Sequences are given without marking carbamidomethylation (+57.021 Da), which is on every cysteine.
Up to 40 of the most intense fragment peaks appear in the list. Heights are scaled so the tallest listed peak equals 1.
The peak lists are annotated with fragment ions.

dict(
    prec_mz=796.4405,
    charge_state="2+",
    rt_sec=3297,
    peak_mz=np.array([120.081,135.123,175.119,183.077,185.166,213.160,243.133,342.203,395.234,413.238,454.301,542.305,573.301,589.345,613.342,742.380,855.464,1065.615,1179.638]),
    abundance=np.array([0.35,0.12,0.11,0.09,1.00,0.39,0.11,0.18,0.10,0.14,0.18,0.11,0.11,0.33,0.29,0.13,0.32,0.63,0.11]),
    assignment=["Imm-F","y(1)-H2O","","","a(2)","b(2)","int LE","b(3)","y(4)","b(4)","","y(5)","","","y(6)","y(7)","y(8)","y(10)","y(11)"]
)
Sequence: IVEANPLLEAFGNAK[+6.0201]
Match probability: 0.99
Elemental formula: C66[13C]6H116N18O22
Theoretical neutral mass: 1590.8713 Da
Explained intensity: 83%
Bond coverage: 9 of 14
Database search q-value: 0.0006
Source protein: Unconventional myosin-VI (Myo6, Q64331)
Residues: 182-196
Order not shown by the fragments: I1-V2, P6-L7, G12-K15

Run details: The material is from Mus musculus. Recorded for this sample: material: embryonic stem cells; silac mix: Tet1 FLAG IP (light) vs empty vector IP (heavy). Peptides were produced with trypsin as the protease. Instrument: LTQ Orbitrap Velos, HCD.